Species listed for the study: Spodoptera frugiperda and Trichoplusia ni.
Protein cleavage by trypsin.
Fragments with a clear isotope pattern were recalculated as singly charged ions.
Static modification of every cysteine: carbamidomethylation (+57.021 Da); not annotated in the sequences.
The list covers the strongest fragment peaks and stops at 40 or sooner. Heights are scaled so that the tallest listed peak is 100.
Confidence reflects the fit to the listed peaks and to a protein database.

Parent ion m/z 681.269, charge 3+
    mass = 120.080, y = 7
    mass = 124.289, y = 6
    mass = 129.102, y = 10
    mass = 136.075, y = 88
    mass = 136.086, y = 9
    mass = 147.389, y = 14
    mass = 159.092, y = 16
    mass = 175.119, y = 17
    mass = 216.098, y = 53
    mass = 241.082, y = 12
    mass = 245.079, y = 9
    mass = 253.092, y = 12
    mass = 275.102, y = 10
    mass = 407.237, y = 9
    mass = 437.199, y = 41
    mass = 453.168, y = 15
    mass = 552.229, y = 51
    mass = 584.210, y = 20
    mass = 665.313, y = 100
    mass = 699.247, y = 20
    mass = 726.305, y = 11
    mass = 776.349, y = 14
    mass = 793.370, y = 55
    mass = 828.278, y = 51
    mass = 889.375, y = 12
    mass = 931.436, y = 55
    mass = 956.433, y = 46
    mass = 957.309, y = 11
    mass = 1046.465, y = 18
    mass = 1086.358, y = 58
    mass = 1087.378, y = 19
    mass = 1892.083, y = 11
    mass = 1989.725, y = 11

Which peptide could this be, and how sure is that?
HDEAMDEEEYQLDMMR (secure)

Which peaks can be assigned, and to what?
175.12 y(1), 437.20 y(3), 552.23 y(4), 665.31 y(5), 793.37 y(6), 956.43 y(7), 253.09 b(2), 453.17 b(4), 584.21 b(5), 699.25 b(6), 828.28 b(7), 957.31 b(8), 1086.36 b(9), 776.35 y(6)-NH3, 245.08 int(DE), 136.08 immonium Y